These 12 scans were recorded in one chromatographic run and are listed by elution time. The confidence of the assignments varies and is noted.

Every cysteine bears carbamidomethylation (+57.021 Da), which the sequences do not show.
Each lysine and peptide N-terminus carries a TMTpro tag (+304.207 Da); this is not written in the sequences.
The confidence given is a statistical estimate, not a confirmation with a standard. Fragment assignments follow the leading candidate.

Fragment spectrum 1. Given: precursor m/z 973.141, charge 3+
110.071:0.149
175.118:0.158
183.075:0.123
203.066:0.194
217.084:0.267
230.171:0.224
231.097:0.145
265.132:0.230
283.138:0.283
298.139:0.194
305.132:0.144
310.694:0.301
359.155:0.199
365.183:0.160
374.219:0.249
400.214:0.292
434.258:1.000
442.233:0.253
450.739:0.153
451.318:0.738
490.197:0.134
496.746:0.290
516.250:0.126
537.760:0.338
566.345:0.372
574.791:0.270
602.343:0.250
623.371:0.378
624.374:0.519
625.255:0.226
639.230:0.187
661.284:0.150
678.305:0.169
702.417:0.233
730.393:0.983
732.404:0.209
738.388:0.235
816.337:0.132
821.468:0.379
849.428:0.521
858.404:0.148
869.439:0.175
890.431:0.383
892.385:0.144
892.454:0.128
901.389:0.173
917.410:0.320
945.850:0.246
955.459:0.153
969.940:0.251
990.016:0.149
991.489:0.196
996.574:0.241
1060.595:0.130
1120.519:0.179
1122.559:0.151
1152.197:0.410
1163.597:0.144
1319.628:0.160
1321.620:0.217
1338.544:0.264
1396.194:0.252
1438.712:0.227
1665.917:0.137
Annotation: y1+ +K at 451.32, y2+ +D at 566.35, y3+ +G at 623.37, y4+ +N[+0.9840] at 738.39, b1+ +E at 434.26, b3+ +PA at 602.34, b4+ +Q at 730.39, b5+ +C at 890.43, b6+ +T at 991.49, b7+ +E at 1120.52, b9+ +QA at 1319.63, y5-NH3+ at 849.43, y8-NH3+ at 1163.60, int. TEQ at 359.16, int. QATV at 400.21, y3+ M+1 at 624.37
Ranked matches:
#1 EPAQCTEQATVDTNSLQN[+0.9840]GDK via the M+2 peak 90%
Modifications: deamidation on N18; Species: Homo sapiens

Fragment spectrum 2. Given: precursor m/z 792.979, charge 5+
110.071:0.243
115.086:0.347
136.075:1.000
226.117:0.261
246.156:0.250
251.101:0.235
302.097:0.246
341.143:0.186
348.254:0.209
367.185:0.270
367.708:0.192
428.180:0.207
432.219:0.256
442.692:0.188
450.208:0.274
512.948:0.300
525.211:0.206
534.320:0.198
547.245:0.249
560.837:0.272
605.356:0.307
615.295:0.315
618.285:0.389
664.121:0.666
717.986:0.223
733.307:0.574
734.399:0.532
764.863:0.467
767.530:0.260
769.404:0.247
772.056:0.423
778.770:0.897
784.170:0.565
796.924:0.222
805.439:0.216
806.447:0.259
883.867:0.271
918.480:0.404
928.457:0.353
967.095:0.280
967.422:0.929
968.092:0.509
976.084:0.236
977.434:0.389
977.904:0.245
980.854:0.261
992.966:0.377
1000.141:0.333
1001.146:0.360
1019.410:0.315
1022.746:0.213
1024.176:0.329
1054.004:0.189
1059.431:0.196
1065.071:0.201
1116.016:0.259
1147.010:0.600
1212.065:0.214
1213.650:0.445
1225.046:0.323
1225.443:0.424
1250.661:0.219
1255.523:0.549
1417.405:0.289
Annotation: y2+ +AR at 246.16, y4+ +GE at 432.22, y5+ +D at 547.25, y6+ +A at 618.29, y7+ +D at 733.31, b3+ +AGT at 534.32, b4+ +A at 605.36, b5+ +E at 734.40, b6+ +A at 805.44, b24+++ at 928.46, a1+ at 348.25, imm(H) at 110.07, b6+ M+1 at 806.45
Ranked matches:
#1 AGTAEAVIPEN[+0.9840]HEVLAGPDEHPQDTDARDADGEAR via the M+2 peak 65%
#2 AGTAEAVIPENHEVLAGPDEHPQ[+0.9840]DTDARDADGEAR via the M+2 peak 20%
Species: Homo sapiens

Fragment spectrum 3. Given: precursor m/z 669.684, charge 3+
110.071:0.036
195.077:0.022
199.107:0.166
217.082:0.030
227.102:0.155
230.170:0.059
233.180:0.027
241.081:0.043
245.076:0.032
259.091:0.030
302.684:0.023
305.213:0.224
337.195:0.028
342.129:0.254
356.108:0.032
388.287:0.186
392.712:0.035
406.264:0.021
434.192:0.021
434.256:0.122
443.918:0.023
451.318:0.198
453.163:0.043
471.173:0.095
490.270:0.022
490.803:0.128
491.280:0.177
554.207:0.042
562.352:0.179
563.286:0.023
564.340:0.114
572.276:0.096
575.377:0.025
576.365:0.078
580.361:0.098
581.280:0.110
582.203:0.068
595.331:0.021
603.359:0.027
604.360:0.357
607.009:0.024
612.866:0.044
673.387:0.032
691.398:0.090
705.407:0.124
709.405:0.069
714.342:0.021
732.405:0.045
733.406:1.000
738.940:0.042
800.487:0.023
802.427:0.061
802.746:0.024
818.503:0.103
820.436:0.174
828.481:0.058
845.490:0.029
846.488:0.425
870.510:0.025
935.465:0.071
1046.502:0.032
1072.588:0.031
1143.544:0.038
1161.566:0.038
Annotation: y1+ +K at 451.32, y2+ +E at 580.36, y3+ +E at 709.41, y4+ +E[-18.0106] at 820.44, y5+ +D at 935.47, y7+ +PE at 1161.57, y7++ at 581.28, b1+ +E at 434.26, b2+ +G at 491.28, b3+ +L at 604.36, b4+ +E at 733.41, b5+ +L at 846.49, b7+ +PE at 1072.59, y2-H2O+ at 562.35, y3-H2O+ at 691.40, y4-H2O+ at 802.43, y6-H2O+ at 1046.50, y7-H2O+ at 1143.54, y7-H2O++ at 572.28, b5-H2O+ at 828.48, a1+ at 406.26, a3+ at 576.37, a4+ at 705.41, int. PE-CO at 199.11, int. ED-CO at 217.08, int. PE at 227.10, int. E[-18.0106]E at 241.08, int. ED at 245.08, int. EE at 259.09, int. PED at 342.13, int. EDE[-18.0106] at 356.11, int. PEDE[-18.0106] at 453.16, int. PEDE[-18.0106]E at 582.20, tag ion at 305.21
Ranked matches:
#1 EGLELPEDE[-18.0106]EEK 60%
#2 EGLELPEDEE[-18.0106]EK 25%
The fragments leave the site open.

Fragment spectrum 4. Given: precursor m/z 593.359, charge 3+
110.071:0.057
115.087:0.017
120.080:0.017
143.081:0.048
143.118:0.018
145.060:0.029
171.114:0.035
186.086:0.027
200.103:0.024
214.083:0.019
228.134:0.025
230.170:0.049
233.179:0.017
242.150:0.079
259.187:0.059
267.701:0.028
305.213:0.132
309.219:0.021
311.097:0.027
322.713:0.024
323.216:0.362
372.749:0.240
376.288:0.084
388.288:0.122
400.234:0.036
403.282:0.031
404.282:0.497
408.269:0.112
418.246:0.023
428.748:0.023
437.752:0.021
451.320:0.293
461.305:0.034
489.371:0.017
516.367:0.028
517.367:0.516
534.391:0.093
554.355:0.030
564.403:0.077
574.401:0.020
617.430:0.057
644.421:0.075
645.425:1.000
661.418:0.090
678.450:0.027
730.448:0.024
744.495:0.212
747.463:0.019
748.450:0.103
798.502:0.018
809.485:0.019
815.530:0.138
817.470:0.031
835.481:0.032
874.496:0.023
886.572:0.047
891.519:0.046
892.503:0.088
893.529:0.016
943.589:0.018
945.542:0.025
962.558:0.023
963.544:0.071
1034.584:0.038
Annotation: y1+ +K at 451.32, y2+ +L at 564.40, y3+ +N[-17.0265] at 661.42, y4+ +S at 748.45, y5+ +S at 835.48, y5++ at 418.25, y6+ +G at 892.50, y7+ +A at 963.54, y8+ +A at 1034.58, b1+ +V at 404.28, b2+ +I at 517.37, b3+ +Q at 645.43, b4+ +V at 744.50, b5+ +A at 815.53, b6+ +A at 886.57, b7+ +G at 943.59, y4-H2O+ at 730.45, y5-H2O+ at 817.47, y6-H2O+ at 874.50, y6-H2O++ at 437.75, b5-NH3+ at 798.50, a1+ at 376.29, a2+ at 489.37, a3+ at 617.43, int. AA-CO at 115.09, int. AA at 143.08, int. VA-CO at 143.12, int. GS at 145.06, int. VA at 171.11, int. AAG at 200.10, int. QV at 228.13, int. IQ at 242.15, tag ion at 305.21
Ranked matches:
#1 VIQVAAGSSN[-17.0265]LK 70%

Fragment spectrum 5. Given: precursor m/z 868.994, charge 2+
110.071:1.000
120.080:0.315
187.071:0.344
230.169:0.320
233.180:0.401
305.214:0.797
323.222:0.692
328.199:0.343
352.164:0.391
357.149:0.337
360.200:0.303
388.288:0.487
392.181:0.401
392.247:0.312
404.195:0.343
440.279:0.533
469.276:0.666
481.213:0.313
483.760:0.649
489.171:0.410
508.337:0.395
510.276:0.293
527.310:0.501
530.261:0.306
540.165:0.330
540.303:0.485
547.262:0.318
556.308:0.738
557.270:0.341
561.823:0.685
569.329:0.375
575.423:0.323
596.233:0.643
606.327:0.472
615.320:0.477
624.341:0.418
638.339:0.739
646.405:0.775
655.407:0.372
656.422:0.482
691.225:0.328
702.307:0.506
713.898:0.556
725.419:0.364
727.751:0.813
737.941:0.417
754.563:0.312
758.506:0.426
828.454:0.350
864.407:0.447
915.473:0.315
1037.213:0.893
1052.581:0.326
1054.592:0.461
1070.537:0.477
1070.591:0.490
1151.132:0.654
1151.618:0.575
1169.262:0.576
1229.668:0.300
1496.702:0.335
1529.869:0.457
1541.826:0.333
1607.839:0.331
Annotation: y2+ +GK at 508.34, y3+ +F at 655.41, b4+ at 725.42, b9+ at 1229.67, y8-NH3+ at 1052.58, a1+ at 440.28, a2+ at 527.31, imm(F) at 120.08, tag ion at 305.21
Ranked matches:
#1 YSIGNGSVFGK 25%

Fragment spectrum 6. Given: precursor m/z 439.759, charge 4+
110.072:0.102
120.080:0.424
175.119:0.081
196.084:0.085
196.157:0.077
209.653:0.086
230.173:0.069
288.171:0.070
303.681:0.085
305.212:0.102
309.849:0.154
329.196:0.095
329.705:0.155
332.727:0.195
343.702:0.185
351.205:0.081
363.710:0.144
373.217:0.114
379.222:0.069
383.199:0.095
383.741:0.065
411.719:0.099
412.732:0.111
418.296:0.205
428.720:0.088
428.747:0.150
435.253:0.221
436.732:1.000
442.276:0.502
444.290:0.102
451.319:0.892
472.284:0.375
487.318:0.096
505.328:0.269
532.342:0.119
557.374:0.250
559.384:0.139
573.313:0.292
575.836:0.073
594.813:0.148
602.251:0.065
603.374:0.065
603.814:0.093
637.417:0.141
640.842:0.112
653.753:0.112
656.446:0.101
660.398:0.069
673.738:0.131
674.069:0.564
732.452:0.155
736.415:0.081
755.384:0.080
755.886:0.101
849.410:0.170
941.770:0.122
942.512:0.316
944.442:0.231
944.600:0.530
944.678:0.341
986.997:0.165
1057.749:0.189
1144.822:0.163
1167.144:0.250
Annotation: y1+ +K at 451.32, y3+ +SV at 637.42, b1+ +H at 442.28, b2+ +M at 573.31, b3++ +L at 343.70, b4++ +A at 379.22, b5++ +D at 436.73, y4-H2O++ at 383.74, p-NH3++++ at 435.25, imm(H) at 110.07, imm(F) at 120.08, tag ion at 305.21
Ranked matches:
#1 HMLADVFSVK via the M+1 peak 99%
Modifications: only the fixed ones; Species: Homo sapiens

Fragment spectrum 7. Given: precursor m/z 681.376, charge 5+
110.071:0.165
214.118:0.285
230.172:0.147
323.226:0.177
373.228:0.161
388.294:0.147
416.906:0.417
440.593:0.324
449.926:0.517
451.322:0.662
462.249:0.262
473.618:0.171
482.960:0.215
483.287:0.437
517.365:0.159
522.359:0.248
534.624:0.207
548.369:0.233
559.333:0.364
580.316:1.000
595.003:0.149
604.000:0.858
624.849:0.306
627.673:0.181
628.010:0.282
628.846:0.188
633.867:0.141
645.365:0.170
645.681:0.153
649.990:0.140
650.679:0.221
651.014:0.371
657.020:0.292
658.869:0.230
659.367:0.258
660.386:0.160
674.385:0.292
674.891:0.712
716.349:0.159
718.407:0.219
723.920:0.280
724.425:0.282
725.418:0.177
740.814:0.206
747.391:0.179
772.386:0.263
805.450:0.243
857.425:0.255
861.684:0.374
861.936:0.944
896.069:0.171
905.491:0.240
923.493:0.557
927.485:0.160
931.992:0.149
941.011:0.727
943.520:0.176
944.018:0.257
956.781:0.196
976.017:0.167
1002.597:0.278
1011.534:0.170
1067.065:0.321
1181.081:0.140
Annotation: y1+ +K at 451.32, y2+ +A at 522.36, y6+ at 923.49, y6++ at 462.25, b4++ at 559.33, b4+++ at 373.23, b5++ +M at 624.85, b5+++ at 416.91, b6++ +V at 674.39, b6+++ at 449.93, b7++ +V at 723.92, b7+++ at 482.96, b8++ +Y at 805.45, b9+++ +E at 580.32, b10++ +A at 905.49, b10+++ at 604.00, b11++ +A at 941.01, b11+++ at 627.67, b11-H2O++ at 931.99, b12-NH3++ at 976.02, b13-NH3++ at 1011.53, int. VN at 214.12, imm(H) at 110.07, b11+++ M+1 at 628.01, b6++ M+1 at 674.89, b7++ M+1 at 724.43
Ranked matches:
#1 NKHEMVVYEAASAIVNLPGCSAK via the M+2 peak 90%
#2 NKHEMVVYEAASAIVN[+0.9840]LPGCSAK via the M+1 peak 10%
Deamidation and a 13C precursor both add about 1 Da.
Modifications: only the fixed ones; Species: Homo sapiens

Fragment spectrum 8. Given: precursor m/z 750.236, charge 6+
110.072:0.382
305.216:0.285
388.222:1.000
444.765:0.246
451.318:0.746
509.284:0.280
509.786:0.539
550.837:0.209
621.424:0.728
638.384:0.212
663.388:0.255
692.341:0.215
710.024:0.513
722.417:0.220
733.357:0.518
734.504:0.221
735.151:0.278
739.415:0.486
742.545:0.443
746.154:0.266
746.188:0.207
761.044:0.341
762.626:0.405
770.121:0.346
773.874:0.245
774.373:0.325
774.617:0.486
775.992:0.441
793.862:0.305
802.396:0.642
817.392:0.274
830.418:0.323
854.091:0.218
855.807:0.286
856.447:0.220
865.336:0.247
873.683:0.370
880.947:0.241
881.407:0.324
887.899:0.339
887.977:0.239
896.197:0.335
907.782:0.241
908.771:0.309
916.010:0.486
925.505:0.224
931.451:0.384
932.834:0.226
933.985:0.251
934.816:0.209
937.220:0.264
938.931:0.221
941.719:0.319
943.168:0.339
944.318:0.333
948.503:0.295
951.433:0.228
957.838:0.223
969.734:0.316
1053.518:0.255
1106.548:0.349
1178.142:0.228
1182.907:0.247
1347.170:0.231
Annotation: y1+ +K at 451.32, y3+ +GL at 621.42, y4+ +L at 734.50, b3+ +SFV at 638.38, b4++ +H at 388.22, b5++ +L at 444.77, b6++ +E at 509.28, b12++ at 856.45, b26+++ at 1106.55, imm(H) at 110.07, b6++ M+1 at 509.79
Ranked matches:
#1 SFVHLEPMSHELPCGHTQTVQAHYILNGGTLLGLK via the M+3 peak 90%
Modifications: only the fixed ones; Species: Homo sapiens

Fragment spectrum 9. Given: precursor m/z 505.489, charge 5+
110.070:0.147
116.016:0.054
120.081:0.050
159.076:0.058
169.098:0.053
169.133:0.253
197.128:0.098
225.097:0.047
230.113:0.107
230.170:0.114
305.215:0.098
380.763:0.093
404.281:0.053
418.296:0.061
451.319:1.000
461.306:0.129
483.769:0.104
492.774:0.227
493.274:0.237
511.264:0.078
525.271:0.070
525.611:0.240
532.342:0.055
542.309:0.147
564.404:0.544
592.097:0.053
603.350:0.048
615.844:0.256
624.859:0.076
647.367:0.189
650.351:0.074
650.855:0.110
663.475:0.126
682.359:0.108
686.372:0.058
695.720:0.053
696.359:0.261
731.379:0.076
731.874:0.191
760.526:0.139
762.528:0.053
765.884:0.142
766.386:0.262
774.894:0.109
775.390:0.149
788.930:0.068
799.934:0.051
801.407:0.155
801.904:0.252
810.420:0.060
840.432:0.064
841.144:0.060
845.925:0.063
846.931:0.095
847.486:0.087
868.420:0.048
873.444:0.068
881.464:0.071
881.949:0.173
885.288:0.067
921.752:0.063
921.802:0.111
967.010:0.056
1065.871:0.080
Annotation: y1+ +K at 451.32, y2+ +I at 564.40, y3+ +V at 663.48, y4+ +P at 760.53, y4++ at 380.76, b1+ +V at 404.28, b2+ +G at 461.31, b3+ +A at 532.34, b4+ +D at 647.37, b6+ +LS at 847.49, b7++ +H at 492.77, b8++ +V at 542.31, b9++ +F at 615.84, b11++ +CA at 731.38, b12++ +S at 774.89, b13++ +A at 810.42, b14++ +A at 845.93, b15++ +A at 881.46, b7-H2O++ at 483.77, b12-H2O++ at 765.88, b13-H2O++ at 801.41, p+++ at 841.14, int. AS at 159.08, int. AP at 169.10, int. PV-CO at 169.13, int. PV at 197.13, int. SH at 225.10, int. ASA at 230.11, imm(H) at 110.07, imm(F) at 120.08, tag ion at 305.22, b7++ M+1 at 493.27, b11++ M+1 at 731.87, b12-H2O++ M+1 at 766.39, b12++ M+1 at 775.39, b13-H2O++ M+1 at 801.90
Ranked matches:
#1 VGADLSHVFCASAAAPVIK via the M+2 peak 99%
Modifications: only the fixed ones; Species: Homo sapiens

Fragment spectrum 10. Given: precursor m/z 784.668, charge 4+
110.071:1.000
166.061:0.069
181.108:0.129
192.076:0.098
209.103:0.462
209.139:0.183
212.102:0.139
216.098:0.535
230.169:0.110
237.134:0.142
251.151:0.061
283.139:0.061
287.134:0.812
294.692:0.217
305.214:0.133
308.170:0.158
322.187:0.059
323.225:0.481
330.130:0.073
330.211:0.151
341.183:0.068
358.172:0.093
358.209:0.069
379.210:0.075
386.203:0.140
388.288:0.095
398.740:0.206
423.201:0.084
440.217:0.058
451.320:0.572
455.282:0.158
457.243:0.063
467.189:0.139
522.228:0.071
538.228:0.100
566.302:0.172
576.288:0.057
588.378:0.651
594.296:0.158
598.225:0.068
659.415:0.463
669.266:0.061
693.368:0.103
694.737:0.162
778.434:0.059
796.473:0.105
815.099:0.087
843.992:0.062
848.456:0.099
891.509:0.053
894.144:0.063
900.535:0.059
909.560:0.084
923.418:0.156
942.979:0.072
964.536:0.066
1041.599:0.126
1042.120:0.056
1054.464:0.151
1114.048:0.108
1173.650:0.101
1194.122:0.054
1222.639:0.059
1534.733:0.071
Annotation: y1+ +K at 451.32, y2+ +H at 588.38, y2++ at 294.69, y3+ +A at 659.42, y3++ at 330.21, y4+ +H at 796.47, y4++ at 398.74, y5+ +L at 909.56, y5++ at 455.28, b19++ at 1114.05, int. PNA at 283.14, int. VAH at 308.17, int. LHA at 322.19, int. VDD at 330.13, int. AVAH at 379.21, int. NALS at 386.20, int. HVDD at 467.19, imm(H) at 110.07, tag ion at 305.21
Ranked matches:
#1 TNAVAHVDDMPNALSALSDLHAHK 60%

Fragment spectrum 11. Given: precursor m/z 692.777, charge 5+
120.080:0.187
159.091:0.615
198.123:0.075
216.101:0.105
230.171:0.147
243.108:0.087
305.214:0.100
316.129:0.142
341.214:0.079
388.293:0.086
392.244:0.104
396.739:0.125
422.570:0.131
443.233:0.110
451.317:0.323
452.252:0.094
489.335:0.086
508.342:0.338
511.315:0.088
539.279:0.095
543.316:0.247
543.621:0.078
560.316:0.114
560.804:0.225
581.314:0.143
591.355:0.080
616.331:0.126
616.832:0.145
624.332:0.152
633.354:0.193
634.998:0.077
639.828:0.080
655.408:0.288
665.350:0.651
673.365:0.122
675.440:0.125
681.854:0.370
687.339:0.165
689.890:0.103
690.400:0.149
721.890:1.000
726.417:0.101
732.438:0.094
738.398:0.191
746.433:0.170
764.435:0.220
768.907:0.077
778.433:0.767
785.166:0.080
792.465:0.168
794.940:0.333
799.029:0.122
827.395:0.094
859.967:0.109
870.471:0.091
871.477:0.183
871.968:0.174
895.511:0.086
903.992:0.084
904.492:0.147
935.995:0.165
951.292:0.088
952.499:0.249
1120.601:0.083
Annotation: y1+ +K at 451.32, y2+ +G at 508.34, y3+ +F at 655.41, y4+ +H at 792.47, y4++ at 396.74, y7+ +AQE at 1120.60, y7++ at 560.80, y9++ +NQ at 681.85, y10++ +L at 738.40, y11++ +L at 794.94, y13++ +WE at 952.50, b1+ +S at 392.24, b2+ +M[+15.9949] at 539.28, b5++ +GGK at 543.32, b7++ +ED at 665.35, b8++ +L at 721.89, b9++ +I at 778.43, b10++ +W at 871.48, b11++ +E at 936.00, y5-H2O++ at 452.25, int. NQ at 243.11, int. WE at 316.13, int. LLN at 341.21, imm(F) at 120.08, imm(W) at 159.09, tag ion at 305.21
Ranked matches:
#1 SM[+15.9949]GGKEDLIWELLNQAQEHFGK via the M+1 peak 99%
Modifications: oxidation on M2; Species: Homo sapiens

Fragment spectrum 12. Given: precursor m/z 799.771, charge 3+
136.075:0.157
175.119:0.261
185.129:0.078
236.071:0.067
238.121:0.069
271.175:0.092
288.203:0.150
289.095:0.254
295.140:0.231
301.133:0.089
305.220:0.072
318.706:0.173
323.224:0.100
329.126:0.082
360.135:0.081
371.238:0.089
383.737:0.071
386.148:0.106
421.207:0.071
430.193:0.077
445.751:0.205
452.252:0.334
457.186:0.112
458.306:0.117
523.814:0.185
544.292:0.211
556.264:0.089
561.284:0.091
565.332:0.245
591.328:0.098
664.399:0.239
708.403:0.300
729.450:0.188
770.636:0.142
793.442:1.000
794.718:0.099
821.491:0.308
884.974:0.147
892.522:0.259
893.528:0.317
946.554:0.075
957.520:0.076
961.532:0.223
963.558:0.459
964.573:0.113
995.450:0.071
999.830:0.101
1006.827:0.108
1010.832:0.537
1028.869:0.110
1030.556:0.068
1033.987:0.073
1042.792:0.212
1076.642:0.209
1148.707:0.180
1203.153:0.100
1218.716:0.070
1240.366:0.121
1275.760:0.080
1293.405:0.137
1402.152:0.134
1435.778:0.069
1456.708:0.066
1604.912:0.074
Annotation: y1+ +R at 175.12, y2+ +L at 288.20, y4+ +GL at 458.31, y6+ +YS at 708.40, y7+ +I at 821.49, y8+ +A at 892.52, y9+ +A at 963.56, y10+ +L at 1076.64, y12+ +AA at 1218.72, y14+ +CG at 1435.78, b1+ +M[+15.9949] at 452.25, b2+ +L at 565.33, b3+ +V at 664.40, b4+ +E at 793.44, b6+ +PA at 961.53, y2-NH3+ at 271.18, b4-CH4SO+ at 729.45, int. AL at 185.13, int. ACG at 289.10, int. PAC at 329.13, int. ACGA at 360.14, int. PACG at 386.15, int. IYSG at 421.21, int. PACGA at 457.19, imm(Y) at 136.08, y8+ M+1 at 893.53
Ranked matches:
#1 M[+15.9949]LVEPACGAALAAIYSGLLR via the M+1 peak 99%
Modifications: oxidation on M1; Species: Homo sapiens

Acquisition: The sample material stems from Homo sapiens. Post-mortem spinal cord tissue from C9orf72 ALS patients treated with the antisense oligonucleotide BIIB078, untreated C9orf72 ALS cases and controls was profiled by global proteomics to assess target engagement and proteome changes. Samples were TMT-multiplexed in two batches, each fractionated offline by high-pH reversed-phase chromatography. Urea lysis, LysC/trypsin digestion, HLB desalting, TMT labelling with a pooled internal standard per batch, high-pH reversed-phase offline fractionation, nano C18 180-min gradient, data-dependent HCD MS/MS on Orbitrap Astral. Conditions of this sample: run type: fraction series; material: spinal cord tissue; extract: high-pH reversed-phase peptide fraction; fraction: 25. Proteins were subjected to digestion with trypsin. Recorded with HCD fragmentation (instrument: Orbitrap Astral).